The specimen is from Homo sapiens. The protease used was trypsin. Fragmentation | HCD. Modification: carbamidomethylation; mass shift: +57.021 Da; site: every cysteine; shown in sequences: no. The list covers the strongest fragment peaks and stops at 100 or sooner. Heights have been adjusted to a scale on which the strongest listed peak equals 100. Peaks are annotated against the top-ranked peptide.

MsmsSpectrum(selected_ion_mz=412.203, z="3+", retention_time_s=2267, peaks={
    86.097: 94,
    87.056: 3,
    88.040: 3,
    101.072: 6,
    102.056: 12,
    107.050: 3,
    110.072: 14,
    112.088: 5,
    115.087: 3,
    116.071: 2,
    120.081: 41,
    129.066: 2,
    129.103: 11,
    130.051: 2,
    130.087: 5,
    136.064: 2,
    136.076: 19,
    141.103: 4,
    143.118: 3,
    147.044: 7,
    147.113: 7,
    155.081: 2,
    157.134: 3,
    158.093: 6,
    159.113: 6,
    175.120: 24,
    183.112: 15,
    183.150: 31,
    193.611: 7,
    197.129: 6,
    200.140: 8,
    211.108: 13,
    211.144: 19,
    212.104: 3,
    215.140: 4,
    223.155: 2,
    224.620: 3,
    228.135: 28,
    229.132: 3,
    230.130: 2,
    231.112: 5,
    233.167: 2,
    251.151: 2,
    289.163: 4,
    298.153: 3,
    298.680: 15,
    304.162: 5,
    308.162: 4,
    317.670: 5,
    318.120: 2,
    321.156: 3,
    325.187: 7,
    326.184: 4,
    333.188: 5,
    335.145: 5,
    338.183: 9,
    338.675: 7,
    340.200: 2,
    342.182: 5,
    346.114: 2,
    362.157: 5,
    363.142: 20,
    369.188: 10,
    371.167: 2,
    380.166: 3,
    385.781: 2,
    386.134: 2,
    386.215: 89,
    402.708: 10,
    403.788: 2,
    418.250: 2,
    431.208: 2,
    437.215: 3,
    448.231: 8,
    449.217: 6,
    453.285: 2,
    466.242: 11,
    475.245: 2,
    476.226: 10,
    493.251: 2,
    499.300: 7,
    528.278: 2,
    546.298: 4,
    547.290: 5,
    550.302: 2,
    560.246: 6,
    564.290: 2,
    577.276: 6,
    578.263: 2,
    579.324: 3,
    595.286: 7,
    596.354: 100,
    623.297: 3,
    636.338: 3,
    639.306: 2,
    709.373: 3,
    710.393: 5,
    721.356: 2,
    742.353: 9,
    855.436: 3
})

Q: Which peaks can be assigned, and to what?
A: L/I immonium (86.097), F immonium (120.081), y1 (175.120), b3-NH3 (363.142), Y immonium (136.076), H immonium (110.072), E immonium (102.056), y3 (466.242), b4-NH3 (476.226), y5 (742.353), y2 (338.183), y3-H2O (448.231), y4 (595.286), a1 (101.072), b7(2+) (449.217), y4-H2O (577.276), y1-NH3 (158.093), b3-H2O (362.157), R-NH3 immonium (112.088), N immonium (87.056), y2-NH3 (321.156), b5-NH3 (623.297), b3 (380.166), y6 (855.436), y4-NH3 (578.263), b4 (493.251), b4-H2O (475.245)

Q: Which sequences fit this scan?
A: QNHLFEQYR
How sure: firm, 99%
Runners-up: n/a
Looks chimeric with: INPLPGGR (2+), giving b2 (228.135), y3 (289.163), b3 (325.187), y4 (386.215), y5 (499.300), y6 (596.354), y7 (710.393)